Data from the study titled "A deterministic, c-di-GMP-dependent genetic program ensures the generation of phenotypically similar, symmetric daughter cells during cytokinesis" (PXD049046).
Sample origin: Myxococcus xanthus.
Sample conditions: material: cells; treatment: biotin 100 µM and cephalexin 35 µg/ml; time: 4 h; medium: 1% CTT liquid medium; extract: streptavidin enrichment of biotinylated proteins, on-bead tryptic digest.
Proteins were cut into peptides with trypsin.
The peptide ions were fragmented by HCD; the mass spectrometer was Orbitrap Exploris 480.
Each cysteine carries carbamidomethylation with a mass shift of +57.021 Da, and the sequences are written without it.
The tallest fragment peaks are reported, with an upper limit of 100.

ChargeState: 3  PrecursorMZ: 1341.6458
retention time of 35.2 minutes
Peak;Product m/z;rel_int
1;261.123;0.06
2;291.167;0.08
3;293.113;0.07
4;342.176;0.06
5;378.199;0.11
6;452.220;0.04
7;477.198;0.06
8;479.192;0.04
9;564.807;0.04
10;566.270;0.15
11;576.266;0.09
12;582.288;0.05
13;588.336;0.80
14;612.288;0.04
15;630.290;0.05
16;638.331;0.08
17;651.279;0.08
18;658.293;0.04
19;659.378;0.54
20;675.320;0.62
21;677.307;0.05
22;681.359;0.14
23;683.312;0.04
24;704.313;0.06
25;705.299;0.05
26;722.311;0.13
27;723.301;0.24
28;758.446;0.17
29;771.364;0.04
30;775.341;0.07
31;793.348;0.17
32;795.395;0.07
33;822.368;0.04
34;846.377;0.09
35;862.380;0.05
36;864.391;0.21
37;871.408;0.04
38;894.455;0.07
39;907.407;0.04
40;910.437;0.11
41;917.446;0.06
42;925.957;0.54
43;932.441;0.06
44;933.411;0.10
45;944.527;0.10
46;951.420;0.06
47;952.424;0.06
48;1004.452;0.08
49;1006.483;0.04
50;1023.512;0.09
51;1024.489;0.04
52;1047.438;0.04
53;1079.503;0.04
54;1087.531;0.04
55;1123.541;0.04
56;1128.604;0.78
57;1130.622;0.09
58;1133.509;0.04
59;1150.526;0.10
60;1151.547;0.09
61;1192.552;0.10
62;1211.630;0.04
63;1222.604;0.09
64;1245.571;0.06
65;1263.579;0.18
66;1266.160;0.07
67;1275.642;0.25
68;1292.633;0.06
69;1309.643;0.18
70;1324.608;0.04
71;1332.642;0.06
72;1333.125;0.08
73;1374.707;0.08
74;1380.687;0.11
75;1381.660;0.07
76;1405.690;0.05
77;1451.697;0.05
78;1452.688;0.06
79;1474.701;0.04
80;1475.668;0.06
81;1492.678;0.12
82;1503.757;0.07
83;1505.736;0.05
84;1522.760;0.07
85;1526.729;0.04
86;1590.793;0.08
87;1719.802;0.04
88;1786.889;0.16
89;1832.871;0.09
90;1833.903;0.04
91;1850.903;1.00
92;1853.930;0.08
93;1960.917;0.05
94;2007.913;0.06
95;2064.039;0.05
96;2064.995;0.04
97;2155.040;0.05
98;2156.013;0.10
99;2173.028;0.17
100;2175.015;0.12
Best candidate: YEWTAAAASAQLDNPELQNVPYSEVM[Oxidation]PSWVAPLSSGK
Match probability: 99%
PTMs: oxidation on M26 | Theoretical neutral mass: 4021.9044 Da | Backbone bonds with an ion: 23 of 36 | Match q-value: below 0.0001 | Source protein: GAF domain protein (MXAN_2370, Q1D9T3) | Protein positions: 52-88 | Protein's organism: Myxococcus xanthus | Observed mass: 4021.916 Da
Interpreted peaks:
| m/z | ion |
|---|---|
| 261.123 | internal PY |
| 291.167 | y3 |
| 293.113 | b2 |
| 342.176 | internal QNV |
| 378.199 | y4 |
| 477.198 | internal PYSE |
| 479.192 | b3 |
| 564.807 | y11^2 |
| 576.266 | internal PYSEV |
| 582.288 | internal PELQN |
| 588.336 | y6 |
| 638.331 | y12^2 |
| 651.279 | b5 |
| 659.378 | y7 |
| 681.359 | internal PELQNV |
| 704.313 | b6-H2O |
| 722.311 | b6 |
| 723.301 | internal PYSEVM[Oxidation] |
| 758.446 | y8 |
| 775.341 | b7-H2O |
| 793.348 | b7 |
| 846.377 | b8-H2O |
| 864.391 | b8 |
| 917.446 | y17-NH3^2 |
| 925.957 | y17^2 |
| 933.411 | b9-H2O |
| 944.527 | y9 |
| 951.420 | b9 |
| 952.424 | b9 M+1 |
| 1004.452 | b10-H2O |
| 1023.512 | y19-H2O^2 |
| 1087.531 | y20-H2O^2 |
| 1128.604 | y11 |
| 1133.509 | b11-NH3 |
| 1150.526 | b11 |
| 1245.571 | b12-H2O |
| 1275.642 | y12 |
| 1374.707 | y13 |
| 1380.687 | y25^2 |
| 1475.668 | b14-NH3 |
| 1492.678 | b14 |
| 1503.757 | y14 |
| 1590.793 | y15 |
| 1832.871 | y17-H2O |
| 1833.903 | y17-NH3 |
| 1850.903 | y17 |
| 2064.039 | y19 |
| 2155.040 | b20-H2O |
| 2156.013 | b20-NH3 |
| 2173.028 | b20 |
| 2175.015 | y20-NH3 |